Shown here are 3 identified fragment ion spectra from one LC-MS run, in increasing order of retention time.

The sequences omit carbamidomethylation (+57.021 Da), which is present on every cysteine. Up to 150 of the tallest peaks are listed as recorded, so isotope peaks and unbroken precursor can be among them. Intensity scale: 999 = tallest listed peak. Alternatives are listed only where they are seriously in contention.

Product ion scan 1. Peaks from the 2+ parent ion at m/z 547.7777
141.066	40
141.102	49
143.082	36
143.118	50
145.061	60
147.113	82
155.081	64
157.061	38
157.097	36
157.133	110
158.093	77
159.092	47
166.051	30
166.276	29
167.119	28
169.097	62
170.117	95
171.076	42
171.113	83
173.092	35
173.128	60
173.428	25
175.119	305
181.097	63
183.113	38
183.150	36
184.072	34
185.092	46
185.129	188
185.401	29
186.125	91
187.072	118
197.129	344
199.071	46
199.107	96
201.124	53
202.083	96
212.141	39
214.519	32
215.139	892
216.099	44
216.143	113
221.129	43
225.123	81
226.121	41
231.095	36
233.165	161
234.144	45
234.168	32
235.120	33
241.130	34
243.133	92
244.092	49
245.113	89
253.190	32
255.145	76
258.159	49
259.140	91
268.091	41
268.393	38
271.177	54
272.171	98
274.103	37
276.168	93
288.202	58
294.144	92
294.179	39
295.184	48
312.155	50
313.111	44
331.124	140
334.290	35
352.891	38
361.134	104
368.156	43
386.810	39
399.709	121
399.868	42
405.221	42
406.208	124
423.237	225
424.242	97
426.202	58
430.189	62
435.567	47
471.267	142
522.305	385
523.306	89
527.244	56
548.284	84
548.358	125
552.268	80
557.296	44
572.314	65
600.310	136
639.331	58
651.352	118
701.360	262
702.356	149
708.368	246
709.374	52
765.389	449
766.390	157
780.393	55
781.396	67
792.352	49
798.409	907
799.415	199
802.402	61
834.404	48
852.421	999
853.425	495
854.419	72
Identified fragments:
- 175.119: y1 +R
- 276.168: y2 +T
- 423.237: y3 +F
- 522.305: y4 +V
- 651.352: y5 +E
- 708.368: y6 +G
- 765.389: y7 +G
- 852.421: y8 +S
- 243.133: b2 +EI
- 158.093: y1-17
- 258.159: y2-18
- 259.140: y2-17
- 405.221: y3-18
- 406.208: y3-17
- 834.404: y8-18
- 225.123: b2-18
- 312.155: b3-18
- 426.202: b5-18
- 215.139: a2
- 145.061: int SG
- 173.128: int IS-28
- 183.113: int IS-18
- 184.072: int SGG-18
- 187.072: int GE
- 201.124: int IS
- 202.083: int SGG
- 244.092: int GGE
- 331.124: int SGGE
- 216.143: a2+i
- 424.242: y3+i
- 523.306: y4+i
- 709.374: y6+i
- 766.390: y7+i
- 853.425: y8+i
Likeliest peptide: EISGGEVFTR
Est. probability: 0.99

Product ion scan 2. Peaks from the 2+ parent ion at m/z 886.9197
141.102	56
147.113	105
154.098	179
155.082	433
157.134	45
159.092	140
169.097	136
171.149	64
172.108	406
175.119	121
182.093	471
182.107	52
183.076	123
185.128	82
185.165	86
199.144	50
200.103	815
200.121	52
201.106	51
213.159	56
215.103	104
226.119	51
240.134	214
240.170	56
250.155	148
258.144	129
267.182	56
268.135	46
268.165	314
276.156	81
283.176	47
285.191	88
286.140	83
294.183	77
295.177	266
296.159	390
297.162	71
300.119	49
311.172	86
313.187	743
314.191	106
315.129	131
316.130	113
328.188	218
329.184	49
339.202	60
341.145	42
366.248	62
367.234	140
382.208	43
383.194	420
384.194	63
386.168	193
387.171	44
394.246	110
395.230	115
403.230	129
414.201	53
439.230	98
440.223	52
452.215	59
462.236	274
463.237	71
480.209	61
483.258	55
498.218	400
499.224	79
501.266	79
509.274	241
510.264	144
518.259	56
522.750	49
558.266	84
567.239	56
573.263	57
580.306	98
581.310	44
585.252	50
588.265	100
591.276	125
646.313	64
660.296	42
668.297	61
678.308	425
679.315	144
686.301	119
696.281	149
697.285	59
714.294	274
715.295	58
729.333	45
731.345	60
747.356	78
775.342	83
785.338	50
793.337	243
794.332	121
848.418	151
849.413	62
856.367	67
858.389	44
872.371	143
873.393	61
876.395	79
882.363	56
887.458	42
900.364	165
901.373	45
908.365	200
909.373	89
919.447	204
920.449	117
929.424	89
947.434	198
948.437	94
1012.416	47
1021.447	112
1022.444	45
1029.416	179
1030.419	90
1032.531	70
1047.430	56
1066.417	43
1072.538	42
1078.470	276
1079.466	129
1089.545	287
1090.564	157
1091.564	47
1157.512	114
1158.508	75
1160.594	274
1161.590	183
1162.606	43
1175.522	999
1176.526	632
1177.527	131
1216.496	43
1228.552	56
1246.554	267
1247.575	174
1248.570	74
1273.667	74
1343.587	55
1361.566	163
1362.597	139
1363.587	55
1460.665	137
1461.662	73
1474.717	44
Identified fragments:
- 147.113: y1 +K
- 276.156: y2 +E
- 462.236: y3 +W
- 591.276: y4 +E
- 678.308: y5 +S
- 793.337: y6 +D
- 908.365: y7 +D
- 1021.447: y8 +L
- 1078.470: y9 +G
- 1175.522: y10 +P
- 588.265: y10^2
- 1246.554: y11 +A
- 1460.665: y13 +VD
- 200.103: b2 +QA
- 313.187: b3 +I
- 258.144: y2-18
- 573.263: y4-18
- 660.296: y5-18
- 1157.512: y10-18
- 1228.552: y11-18
- 1343.587: y12-18
- 182.093: b2-18
- 183.076: b2-17
- 295.177: b3-18
- 296.159: b3-17
- 394.246: b4-18
- 395.230: b4-17
- 509.274: b5-18
- 580.306: b6-18
- 172.108: a2
- 285.191: a3
- 141.102: int AP-28
- 155.082: int PG
- 157.134: int AI-28
- 169.097: int AP
- 185.128: int AI
- 185.165: int IV-28
- 213.159: int IV
- 215.103: int VD
- 226.119: int APG
- 268.165: int PGL
- 286.140: int VDA
- 316.130: int EW
- 328.188: int IVD
- 339.202: int APGL
- 341.145: int DAPG
- 383.194: int VDAP
- 498.218: int PGLDD
- 585.252: int PGLDDS
- 159.092: W immonium
- 201.106: b2+i
- 297.162: b3-17+i
- 314.191: b3+i
- 384.194: int VDAP+i
- 463.237: y3+i
- 499.224: int PGLDD+i
- 581.310: b6-18+i
- 679.315: y5+i
- 909.373: y7+i
- 1022.444: y8+i
- 1079.466: y9+i
- 1158.508: y10-18+i
- 1176.526: y10+i
- 1177.527: y10+2i
- 1461.662: y13+i
Likeliest peptide: QAIVDAPGLDDSEWEK
Est. probability: 0.99

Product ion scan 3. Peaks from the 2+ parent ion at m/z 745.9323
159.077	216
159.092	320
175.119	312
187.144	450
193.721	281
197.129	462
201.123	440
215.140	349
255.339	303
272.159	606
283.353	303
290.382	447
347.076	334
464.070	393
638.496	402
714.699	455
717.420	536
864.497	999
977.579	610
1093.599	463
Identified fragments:
- 175.119: y1 +R
- 864.497: y8
- 977.579: y9 +I
- 215.140: b2 +IT
- 197.129: b2-18
- 187.144: a2
- 159.077: int TG
- 201.123: int IS
- 272.159: int TGI
Likeliest peptide: ITLADIFATGIISR
Est. probability: 0.90

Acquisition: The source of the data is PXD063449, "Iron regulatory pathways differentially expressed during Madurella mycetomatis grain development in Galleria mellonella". This one is from Madurella mycetomatis. The digesting enzyme was trypsin. The mass spectrometer used was Q Exactive, with HCD as the fragmentation method.